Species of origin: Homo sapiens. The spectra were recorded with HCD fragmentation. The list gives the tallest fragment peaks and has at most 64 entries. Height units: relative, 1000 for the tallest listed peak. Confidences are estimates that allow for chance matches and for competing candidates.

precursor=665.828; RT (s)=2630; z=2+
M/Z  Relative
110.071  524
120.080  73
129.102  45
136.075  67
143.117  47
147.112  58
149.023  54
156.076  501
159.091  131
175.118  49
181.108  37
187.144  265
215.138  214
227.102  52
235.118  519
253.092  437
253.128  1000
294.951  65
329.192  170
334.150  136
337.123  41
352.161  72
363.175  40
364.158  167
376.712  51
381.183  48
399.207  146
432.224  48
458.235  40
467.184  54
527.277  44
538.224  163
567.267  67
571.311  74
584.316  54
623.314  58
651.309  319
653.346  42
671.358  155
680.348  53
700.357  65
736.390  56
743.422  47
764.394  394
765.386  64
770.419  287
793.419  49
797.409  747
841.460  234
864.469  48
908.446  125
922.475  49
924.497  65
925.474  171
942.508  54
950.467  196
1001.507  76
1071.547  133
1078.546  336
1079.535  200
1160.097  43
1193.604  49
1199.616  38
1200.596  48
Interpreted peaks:
- 156.076: y1
- 253.128: y2
- 381.183: y3
- 567.267: y4
- 680.348: y5
- 864.469: y7
- 1193.604: y10
- 253.092: b2
- 352.161: b3
- 467.184: b4
- 538.224: b5
- 651.309: b6
- 764.394: b7
- 950.467: b8
- 1078.546: b9
- 235.118: y2-H2O
- 363.175: y3-H2O
- 364.158: y3-NH3
- 334.150: b3-H2O
- 623.314: a6
- 922.475: a8
- 110.071: imm. H
- 159.091: imm. W
Sequence: HDVDALLWQPH
Chance of being right: 99%
Mods: none; Formula: C61H87N17O17; Share of listed intensity explained: 55%; Bond coverage: 10 of 10; Neutral mass: 1329.641 Da; Residues the ladder does not order: none